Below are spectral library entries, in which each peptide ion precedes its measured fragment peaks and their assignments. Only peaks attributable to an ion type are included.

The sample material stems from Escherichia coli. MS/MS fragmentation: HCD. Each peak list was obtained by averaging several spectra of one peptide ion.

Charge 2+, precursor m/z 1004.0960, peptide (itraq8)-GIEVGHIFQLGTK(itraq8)
101.072 = 105 [immonium Q]
110.073 = 385 [immonium H]
157.098 = 124 [internal VG]
276.138 = 71 [internal FQ]
305.212 = 653 [intact tag]
362.234 = 922 [b1]
447.324 = 344 [a2]
449.262 = 332 [b6^2]
451.319 = 834 [y1]
475.319 = 573 [b2]
505.803 = 220 [b7^2]
552.367 = 179 [y2]
576.368 = 133 [a3]
579.337 = 131 [b8^2]
604.364 = 999 [b3]
609.391 = 506 [y3]
643.367 = 214 [b9^2]
675.439 = 118 [a4]
703.431 = 533 [b4]
722.475 = 256 [y4]
760.454 = 435 [b5]
833.509 = 90 [y5-NH3]
850.532 = 133 [y5]
869.516 = 348 [a6]
897.515 = 849 [b6]
982.604 = 115 [a7]
995.592 = 85 [parent-NH3^2]
997.606 = 365 [y6]
1010.599 = 409 [b7]
1157.669 = 176 [b8]
1247.736 = 101 [y8]
1285.715 = 264 [b9]
1304.764 = 210 [y9]
1398.805 = 134 [b10]
Posterior probability: 99%